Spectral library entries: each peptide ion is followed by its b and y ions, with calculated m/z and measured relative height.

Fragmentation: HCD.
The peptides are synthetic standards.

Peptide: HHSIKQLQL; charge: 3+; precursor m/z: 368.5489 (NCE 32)
(132.102 64) = y1,
(138.066 8) = b2++,
(181.582 3) = b3++,
(238.124 1) = b4++,
(275.125 100) = b2,
(302.172 7) = b5++,
(362.157 32) = b3,
(366.201 38) = b6++,
(422.743 12) = b7++,
(475.241 31) = b4,
(603.336 16) = b5,
(629.398 2) = y5,
(731.395 6) = b6

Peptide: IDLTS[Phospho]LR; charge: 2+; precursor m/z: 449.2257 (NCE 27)
(175.119 14) = y1,
(229.118 82) = b2,
(288.203 22) = y2,
(335.170 13) = y5++,
(342.202 5) = b3,
(455.201 14) = y3,
(556.249 20) = y4,
(669.333 64) = y5,
(784.360 100) = y6

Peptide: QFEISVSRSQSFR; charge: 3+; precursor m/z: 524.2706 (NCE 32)
(175.119 7) = y1,
(276.134 2) = b2,
(390.709 1) = y6++,
(405.177 2) = b3,
(409.219 2) = y3,
(434.225 13) = y7++,
(483.759 16) = y8++,
(518.261 96) = b4,
(527.275 100) = y9++,
(583.817 44) = y10++,
(624.310 5) = y5,
(625.312 2) = b11++,
(648.339 56) = y11++,
(721.873 10) = y12++

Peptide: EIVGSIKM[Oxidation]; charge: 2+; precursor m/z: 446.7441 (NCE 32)
(166.053 14) = y1,
(243.134 30) = b2,
(294.148 71) = y2,
(325.681 3) = y6++,
(342.202 1) = b3,
(407.232 13) = y3,
(494.264 16) = y4,
(551.286 100) = y5,
(650.354 53) = y6

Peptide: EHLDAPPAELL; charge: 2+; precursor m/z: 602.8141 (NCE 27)
(132.102 8) = y1,
(245.186 28) = y2,
(267.109 3) = b2,
(332.158 6) = b6++,
(374.229 2) = y3,
(380.193 3) = b3,
(380.685 14) = b7++,
(416.203 14) = b8++,
(480.725 25) = b9++,
(495.220 4) = b4,
(537.267 6) = b10++,
(542.318 2) = y5,
(566.257 29) = b5,
(639.371 9) = y6,
(663.310 15) = b6,
(760.362 1) = b7,
(831.400 23) = b8,
(960.442 100) = b9,
(1073.526 10) = b10

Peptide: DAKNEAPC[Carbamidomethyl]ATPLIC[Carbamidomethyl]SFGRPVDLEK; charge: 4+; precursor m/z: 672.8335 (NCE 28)
(147.113 7) = y1,
(187.071 1) = b2,
(276.155 1) = y2,
(363.674 2) = b7++,
(389.239 6) = y3,
(429.209 1) = b4,
(443.690 6) = b8++,
(479.208 5) = b9++,
(529.732 7) = b10++,
(544.292 26) = y14+++,
(558.252 4) = b5,
(577.975 6) = y15+++,
(629.289 25) = b6,
(654.324 7) = y11++,
(687.348 26) = y18+++,
(700.388 2) = y6,
(710.866 8) = y12++,
(711.027 2) = y19+++,
(767.408 7) = y13++,
(815.935 100) = y14++,
(866.459 16) = y15++,
(901.977 14) = y16++,
(957.409 4) = b9,
(981.992 5) = y17++,
(1030.519 4) = y18++,
(1058.457 4) = b10

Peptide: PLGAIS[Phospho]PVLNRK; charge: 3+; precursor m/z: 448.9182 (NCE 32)
(147.113 18) = y1,
(211.144 18) = b2,
(265.674 9) = y4++,
(268.166 10) = b3,
(339.203 13) = b4,
(363.735 12) = y6++,
(417.257 35) = y3,
(452.287 3) = b5,
(530.341 100) = y4,
(629.409 35) = y5,
(726.462 23) = y6

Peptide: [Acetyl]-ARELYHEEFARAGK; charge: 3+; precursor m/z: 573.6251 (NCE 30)
(147.113 9) = y1,
(270.156 4) = b2,
(275.171 2) = y3,
(389.714 3) = y7++,
(399.199 5) = b3,
(406.706 50) = b6++,
(454.235 9) = y8++,
(471.227 45) = b7++,
(502.310 14) = y5,
(512.283 18) = b4,
(522.765 20) = y9++,
(535.749 35) = b8++,
(604.296 4) = y10++,
(609.283 6) = b9++,
(649.378 34) = y6,
(675.346 100) = b5,
(722.852 5) = b11++,
(778.421 43) = y7,
(786.881 6) = b13++,
(812.405 12) = b6,
(907.463 52) = y8

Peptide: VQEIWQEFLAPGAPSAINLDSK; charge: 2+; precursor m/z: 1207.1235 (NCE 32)
(147.113 2) = y1,
(228.134 13) = b2,
(234.145 6) = y2,
(349.172 5) = y3,
(357.177 20) = b3,
(462.256 3) = y4,
(470.261 8) = b4,
(576.299 15) = y5,
(656.340 5) = b5,
(689.383 6) = y6,
(760.420 3) = y7,
(784.399 3) = b6,
(913.441 4) = b7,
(944.505 32) = y9,
(1060.510 6) = b8,
(1072.563 7) = y11,
(1169.616 100) = y12,
(1173.594 5) = b9,
(1240.653 27) = y13,
(1244.631 3) = b10,
(1353.737 9) = y14,
(1469.742 2) = b13,
(1500.806 4) = y15,
(1629.848 4) = y16

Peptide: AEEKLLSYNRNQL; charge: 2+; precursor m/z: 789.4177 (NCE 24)
(201.087 17) = b2,
(260.160 5) = y2,
(330.130 19) = b3,
(374.203 5) = y3,
(458.225 26) = b4,
(530.305 11) = y4,
(571.309 71) = b5,
(602.820 1) = b10++,
(624.857 37) = y10++,
(644.347 25) = y5,
(659.841 10) = b11++,
(684.393 64) = b6,
(689.378 80) = y11++,
(723.870 62) = b12++,
(753.899 6) = y12++,
(771.425 24) = b7,
(807.411 37) = y6,
(894.443 100) = y7,
(934.488 7) = b8,
(1007.527 79) = y8,
(1048.531 2) = b9,
(1120.611 50) = y9,
(1204.632 4) = b10,
(1248.706 5) = y10,
(1318.675 4) = b11,
(1377.749 2) = y11

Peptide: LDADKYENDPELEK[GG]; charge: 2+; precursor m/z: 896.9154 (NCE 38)
(229.118 46) = b2,
(261.156 100) = y1,
(300.155 10) = b3,
(390.198 21) = y2,
(415.182 29) = b4,
(503.282 15) = y3,
(543.277 13) = b5,
(706.341 31) = b6,
(729.378 28) = y5,
(747.341 4) = y11++,
(835.383 18) = b7,
(844.405 3) = y6,
(949.426 8) = b8,
(1064.453 32) = b9,
(1290.548 12) = b11

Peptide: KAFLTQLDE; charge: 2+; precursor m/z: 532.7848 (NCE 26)
(148.060 70) = y1,
(200.139 5) = b2,
(263.087 100) = y2,
(347.208 14) = b3,
(376.171 15) = y3,
(459.258 5) = b8++,
(460.292 41) = b4,
(504.230 12) = y4,
(561.340 25) = b5,
(605.278 15) = y5,
(689.398 69) = b6,
(718.362 7) = y6,
(802.482 78) = b7,
(917.509 84) = b8